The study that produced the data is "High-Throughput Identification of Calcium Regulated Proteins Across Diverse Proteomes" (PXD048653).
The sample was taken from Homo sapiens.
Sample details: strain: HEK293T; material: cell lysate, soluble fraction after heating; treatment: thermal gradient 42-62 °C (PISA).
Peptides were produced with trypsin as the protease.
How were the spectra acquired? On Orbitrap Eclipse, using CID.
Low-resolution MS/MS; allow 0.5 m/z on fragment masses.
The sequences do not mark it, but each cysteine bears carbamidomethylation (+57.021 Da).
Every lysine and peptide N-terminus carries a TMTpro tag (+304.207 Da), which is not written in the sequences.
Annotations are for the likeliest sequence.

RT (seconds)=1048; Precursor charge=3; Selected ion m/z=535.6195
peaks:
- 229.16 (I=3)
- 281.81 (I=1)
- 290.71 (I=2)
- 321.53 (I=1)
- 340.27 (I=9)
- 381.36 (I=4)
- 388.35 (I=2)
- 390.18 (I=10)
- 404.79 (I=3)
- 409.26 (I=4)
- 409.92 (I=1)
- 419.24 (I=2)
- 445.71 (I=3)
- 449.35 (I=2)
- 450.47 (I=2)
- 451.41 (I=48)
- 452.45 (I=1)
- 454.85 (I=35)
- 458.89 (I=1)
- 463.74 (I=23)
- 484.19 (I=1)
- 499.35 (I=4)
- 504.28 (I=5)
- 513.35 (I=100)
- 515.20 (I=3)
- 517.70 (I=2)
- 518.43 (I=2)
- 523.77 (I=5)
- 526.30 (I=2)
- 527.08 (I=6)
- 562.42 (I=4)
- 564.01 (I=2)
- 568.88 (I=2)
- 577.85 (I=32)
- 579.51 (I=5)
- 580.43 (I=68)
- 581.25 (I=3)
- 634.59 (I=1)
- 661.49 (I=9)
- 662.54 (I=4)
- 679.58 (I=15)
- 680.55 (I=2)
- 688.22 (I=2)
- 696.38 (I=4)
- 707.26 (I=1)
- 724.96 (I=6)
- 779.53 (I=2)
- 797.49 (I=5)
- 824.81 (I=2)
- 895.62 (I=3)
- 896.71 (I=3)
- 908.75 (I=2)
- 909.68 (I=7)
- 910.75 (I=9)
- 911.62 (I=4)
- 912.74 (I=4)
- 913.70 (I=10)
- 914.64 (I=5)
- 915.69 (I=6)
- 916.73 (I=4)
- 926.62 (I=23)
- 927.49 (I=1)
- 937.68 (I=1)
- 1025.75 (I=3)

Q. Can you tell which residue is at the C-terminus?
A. Residue: lysine (K).

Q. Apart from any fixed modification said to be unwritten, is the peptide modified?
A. Modifications to report: none.

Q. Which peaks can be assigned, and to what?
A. 451.41 y1 +K; 580.43 y2 +E; 679.58 y3 +V; 404.79 y4++ +E; 909.68 y5 +T; 696.38 b4; 797.49 b5 +T; 926.62 b6 +E; 463.74 b6++; 513.35 b7++ +V; 577.85 b8++ +E; 562.42 y2-H2O; 661.49 y3-H2O; 390.18 b5-H2O++; 568.88 b8-H2O++; 454.85 b6-H2O++ or y5++; 452.45 y1 iso1; 581.25 y2 iso1; 680.55 y3 iso1; 927.49 b6 iso1

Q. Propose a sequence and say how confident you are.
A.
  GSCSTEVEK - 99%

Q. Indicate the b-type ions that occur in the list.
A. b4, b5, b6, b7 and b8.

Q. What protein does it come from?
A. V-type proton ATPase subunit G 1 (ATP6V1G1, O75348), residues 67 to 75.

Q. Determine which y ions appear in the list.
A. y1, y2, y3, y4 and y5.

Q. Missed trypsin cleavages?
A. None.